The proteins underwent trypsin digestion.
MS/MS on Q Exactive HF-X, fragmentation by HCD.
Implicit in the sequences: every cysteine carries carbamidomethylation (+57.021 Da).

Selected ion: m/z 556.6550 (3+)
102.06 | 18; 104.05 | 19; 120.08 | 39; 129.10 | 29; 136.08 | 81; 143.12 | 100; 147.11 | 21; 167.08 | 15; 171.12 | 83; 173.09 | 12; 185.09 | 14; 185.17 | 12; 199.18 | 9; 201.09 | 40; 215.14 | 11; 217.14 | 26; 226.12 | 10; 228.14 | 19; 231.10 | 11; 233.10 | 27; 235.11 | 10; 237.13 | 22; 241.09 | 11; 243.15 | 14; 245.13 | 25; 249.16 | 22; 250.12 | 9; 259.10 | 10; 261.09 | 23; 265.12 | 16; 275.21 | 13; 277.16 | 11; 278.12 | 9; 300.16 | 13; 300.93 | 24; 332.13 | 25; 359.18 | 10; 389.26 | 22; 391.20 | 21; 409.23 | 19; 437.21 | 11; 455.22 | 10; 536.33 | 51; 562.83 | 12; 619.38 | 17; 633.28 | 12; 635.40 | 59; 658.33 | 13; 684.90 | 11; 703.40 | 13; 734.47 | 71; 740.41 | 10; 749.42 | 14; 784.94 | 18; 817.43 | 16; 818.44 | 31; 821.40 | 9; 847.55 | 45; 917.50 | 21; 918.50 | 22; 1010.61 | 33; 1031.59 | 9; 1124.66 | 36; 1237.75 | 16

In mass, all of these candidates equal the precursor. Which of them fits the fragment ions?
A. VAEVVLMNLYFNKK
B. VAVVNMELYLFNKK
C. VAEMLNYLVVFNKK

VAEMLNYLVVFNKK, listed as C. Series b and y, matched ions: 9 for A, 7 for B and 18 for C.

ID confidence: 99%
Ions assigned: 102.06 -> E immonium; 104.05 -> M immonium; 120.08 -> F immonium; 129.10 -> y1-H2O; 136.08 -> Y immonium; 143.12 -> a2; 147.11 -> y1; 171.12 -> b2; 173.09 -> int(AE-CO); 201.09 -> int(AE); 217.14 -> int(ML-CO); 228.14 -> int(LN); 233.10 -> int(EM-CO); 243.15 -> int(NK); 245.13 -> int(ML); 249.16 -> int(YL-CO); 250.12 -> int(NY-CO); 261.09 -> int(EM); 275.21 -> y2; 277.16 -> int(YL); 278.12 -> int(NY); 300.16 -> b3; 332.13 -> int(AEM); 359.18 -> int(MLN); 389.26 -> y3; 391.20 -> int(LNY); 536.33 -> y4; 562.83 -> y9 2+; 619.38 -> y10 2+; 635.40 -> y5; 658.33 -> b6; 684.90 -> y11 2+; 734.47 -> y6; 740.41 -> y12-H2O 2+; 749.42 -> y12 2+; 784.94 -> y13 2+; 821.40 -> b7; 847.55 -> y7; 1010.61 -> y8; 1124.66 -> y9; 1237.75 -> y10